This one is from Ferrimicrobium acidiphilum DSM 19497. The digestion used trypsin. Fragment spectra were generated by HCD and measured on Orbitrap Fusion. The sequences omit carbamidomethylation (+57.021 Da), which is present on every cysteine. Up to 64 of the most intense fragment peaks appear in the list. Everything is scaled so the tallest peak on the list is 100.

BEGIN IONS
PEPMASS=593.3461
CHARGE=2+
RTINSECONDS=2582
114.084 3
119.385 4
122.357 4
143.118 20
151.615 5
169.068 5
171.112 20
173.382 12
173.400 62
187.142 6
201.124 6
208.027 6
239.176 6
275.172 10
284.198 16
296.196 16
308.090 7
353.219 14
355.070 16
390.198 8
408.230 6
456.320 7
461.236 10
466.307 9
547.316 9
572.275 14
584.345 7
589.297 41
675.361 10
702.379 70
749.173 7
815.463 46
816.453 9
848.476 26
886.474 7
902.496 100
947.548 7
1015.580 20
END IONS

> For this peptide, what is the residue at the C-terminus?
Lysine, K.

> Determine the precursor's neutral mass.
M = (m/z − 1.00728) × 2 = 1184.678 Da.

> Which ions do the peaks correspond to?
a2: 143.118
b2: 171.112
int. LS: 201.124
y3: 275.172
b3: 284.198
b4-H2O: 353.219
y4: 390.198
y5: 461.236
b5-H2O: 466.307
parent-H2O(2+): 584.345
y6: 589.297
y7: 702.379
y8: 815.463
y9: 902.496
y10: 1015.580

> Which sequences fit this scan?
1. GLLSLIQADAGK | almost certain

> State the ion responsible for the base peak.
Ion: y9. m/z: 902.496. Corresponds to the last 9 residues (SLIQADAGK), charge 1+.

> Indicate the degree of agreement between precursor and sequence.
Theory gives m/z 593.3455; the error is then +1.0 ppm.